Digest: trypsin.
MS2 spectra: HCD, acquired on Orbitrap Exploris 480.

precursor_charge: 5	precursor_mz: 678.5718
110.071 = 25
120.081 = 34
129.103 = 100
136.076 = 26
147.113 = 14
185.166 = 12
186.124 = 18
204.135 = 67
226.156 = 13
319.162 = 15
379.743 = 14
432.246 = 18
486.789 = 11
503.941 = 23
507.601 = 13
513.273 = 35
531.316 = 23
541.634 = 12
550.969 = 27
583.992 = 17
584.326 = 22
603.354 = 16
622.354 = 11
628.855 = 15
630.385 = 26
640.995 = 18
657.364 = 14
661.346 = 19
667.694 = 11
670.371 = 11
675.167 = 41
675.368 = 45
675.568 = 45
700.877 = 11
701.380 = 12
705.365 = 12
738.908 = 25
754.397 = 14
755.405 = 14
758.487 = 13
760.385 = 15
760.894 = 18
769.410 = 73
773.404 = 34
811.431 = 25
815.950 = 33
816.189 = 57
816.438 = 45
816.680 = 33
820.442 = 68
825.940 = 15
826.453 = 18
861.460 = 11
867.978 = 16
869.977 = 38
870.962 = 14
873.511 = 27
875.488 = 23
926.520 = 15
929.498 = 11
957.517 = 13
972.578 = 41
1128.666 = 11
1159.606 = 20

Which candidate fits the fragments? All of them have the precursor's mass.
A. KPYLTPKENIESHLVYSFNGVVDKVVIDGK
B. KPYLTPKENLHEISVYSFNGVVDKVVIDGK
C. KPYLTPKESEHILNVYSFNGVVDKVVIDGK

Best fit: A
Per candidate, the matched b and y ions number 31 for A, 26 for B and 26 for C.

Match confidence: 99%
Assignments:
  147.113 y1
  204.135 y2
  319.162 y3
  432.246 y4
  531.316 y5
  630.385 y6
  758.487 y7
  379.743 y7++
  873.511 y8
  972.578 y9
  486.789 y9++
  1128.666 y11
  738.908 y14++
  820.442 y15++
  869.977 y16++
  926.520 y17++
  811.431 y22+++
  929.498 y25+++
  226.156 b2
  603.354 b5
  657.364 b11++
  700.877 b12++
  769.410 b13++
  513.273 b13+++
  825.940 b14++
  550.969 b14+++
  875.488 b15++
  583.992 b15+++
  754.397 b19+++
  1159.606 b20++
  773.404 b20+++
  129.103 y1-H2O
  186.124 y2-H2O
  861.460 y16-NH3++
  584.326 b10-NH3++
  760.894 b13-NH3++
  675.167 parent-NH3^5
  110.071 imm H
  120.081 imm F
  136.076 imm Y
  675.368 parent-NH3^5 M+1
  675.568 parent-NH3^5 M+2
  701.380 b12++ M+1